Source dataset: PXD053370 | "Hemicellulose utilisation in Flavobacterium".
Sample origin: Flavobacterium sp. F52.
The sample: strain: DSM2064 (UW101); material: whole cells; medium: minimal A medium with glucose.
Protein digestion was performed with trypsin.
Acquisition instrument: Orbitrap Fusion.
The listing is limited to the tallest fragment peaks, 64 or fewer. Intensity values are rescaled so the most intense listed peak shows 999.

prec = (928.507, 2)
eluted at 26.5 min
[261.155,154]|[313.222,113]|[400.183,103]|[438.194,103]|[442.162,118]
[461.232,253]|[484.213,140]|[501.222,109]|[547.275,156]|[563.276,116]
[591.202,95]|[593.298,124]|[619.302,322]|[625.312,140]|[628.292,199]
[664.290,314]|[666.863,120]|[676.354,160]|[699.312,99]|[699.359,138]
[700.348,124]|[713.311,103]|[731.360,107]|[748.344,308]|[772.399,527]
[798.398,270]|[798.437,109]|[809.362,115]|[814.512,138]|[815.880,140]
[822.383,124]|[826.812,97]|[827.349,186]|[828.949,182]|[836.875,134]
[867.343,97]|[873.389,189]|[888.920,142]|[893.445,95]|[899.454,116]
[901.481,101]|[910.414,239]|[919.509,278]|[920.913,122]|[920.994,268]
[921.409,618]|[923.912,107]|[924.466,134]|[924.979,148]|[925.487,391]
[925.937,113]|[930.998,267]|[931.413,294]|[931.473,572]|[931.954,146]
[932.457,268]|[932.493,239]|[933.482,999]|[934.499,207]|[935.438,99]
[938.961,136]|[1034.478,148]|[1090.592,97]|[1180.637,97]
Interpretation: AKLPDELKDGLIQSSNK 90%
Mods: none
Calculated monoisotopic mass: 1855.0051 Da
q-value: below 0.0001
Precursor neutral mass: 1854.999 Da
Residues the ladder does not order: A1-K2, P4-L11, Q13-S15, N16-K17
Peak identities:
[261.155,154] y2|[313.222,113] b3|[400.183,103] ?|[438.194,103] ?|[442.162,118] ?
[461.232,253] ?|[484.213,140] ?|[501.222,109] ?|[547.275,156] ?|[563.276,116] y5
[591.202,95] ?|[593.298,124] ?|[619.302,322] ?|[625.312,140] ?|[628.292,199] ?
[664.290,314] ?|[666.863,120] ?|[676.354,160] y6|[699.312,99] ?|[699.359,138] ?
[700.348,124] ?|[713.311,103] ?|[731.360,107] ?|[748.344,308] ?|[772.399,527] y14++
[798.398,270] ?|[798.437,109] b15++|[809.362,115] ?|[814.512,138] ?|[815.880,140] ?
[822.383,124] ?|[826.812,97] ?|[827.349,186] ?|[828.949,182] y15++|[836.875,134] ?
[867.343,97] ?|[873.389,189] ?|[888.920,142] ?|[893.445,95] ?|[899.454,116] ?
[901.481,101] ?|[910.414,239] ?|[919.509,278] p-H2O++|[920.913,122] ?|[920.994,268] ?
[921.409,618] ?|[923.912,107] ?|[924.466,134] ?|[924.979,148] ?|[925.487,391] ?
[925.937,113] ?|[930.998,267] ?|[931.413,294] ?|[931.473,572] ?|[931.954,146] ?
[932.457,268] ?|[932.493,239] ?|[933.482,999] ?|[934.499,207] ?|[935.438,99] ?
[938.961,136] ?|[1034.478,148] ?|[1090.592,97] ?|[1180.637,97] b11